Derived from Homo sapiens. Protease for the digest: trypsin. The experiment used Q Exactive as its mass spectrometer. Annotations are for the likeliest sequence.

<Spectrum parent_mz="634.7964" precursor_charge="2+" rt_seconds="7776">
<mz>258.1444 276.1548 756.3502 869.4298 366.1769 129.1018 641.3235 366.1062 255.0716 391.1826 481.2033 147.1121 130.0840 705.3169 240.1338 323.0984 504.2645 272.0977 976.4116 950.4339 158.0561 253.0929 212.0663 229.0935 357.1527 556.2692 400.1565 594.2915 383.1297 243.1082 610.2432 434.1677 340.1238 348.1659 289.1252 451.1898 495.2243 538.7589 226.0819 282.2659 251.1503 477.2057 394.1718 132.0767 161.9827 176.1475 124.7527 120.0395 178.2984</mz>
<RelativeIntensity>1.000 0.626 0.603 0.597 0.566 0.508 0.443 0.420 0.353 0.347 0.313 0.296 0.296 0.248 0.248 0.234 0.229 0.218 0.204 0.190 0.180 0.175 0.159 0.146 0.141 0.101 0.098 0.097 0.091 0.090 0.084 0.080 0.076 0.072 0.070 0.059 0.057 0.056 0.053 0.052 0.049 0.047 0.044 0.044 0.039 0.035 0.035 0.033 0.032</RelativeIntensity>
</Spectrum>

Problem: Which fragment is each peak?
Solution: 147.1121 y1 +K; 276.1548 y2 +E; 391.1826 y3 +D; 504.2645 y4 +I; 641.3235 y5 +H; 756.3502 y6 +D; 869.4298 y7 +I; 556.2692 y9^2 +NQ; 158.0561 b1 +(+43.01)-N; 272.0977 b2 +N; 400.1565 b3 +Q; 129.1018 y1-H2O; 130.0840 y1-NH3; 258.1444 y2-H2O; 255.0716 b2-NH3; 383.1297 b3-NH3; 495.2243 b4-H2O; 976.4116 b8-NH3; 243.1082 internal NQ; 251.1503 internal HI; 253.0929 internal DH; 366.1769 internal IDH; 481.2033 internal DHID

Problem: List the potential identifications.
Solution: (+43.01)-NNQIDHIDEK (0.85)

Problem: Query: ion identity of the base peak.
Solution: That peak, m/z 258.1444, is y2-H2O: the last 2 residues (EK), charge 1+ after loss of water.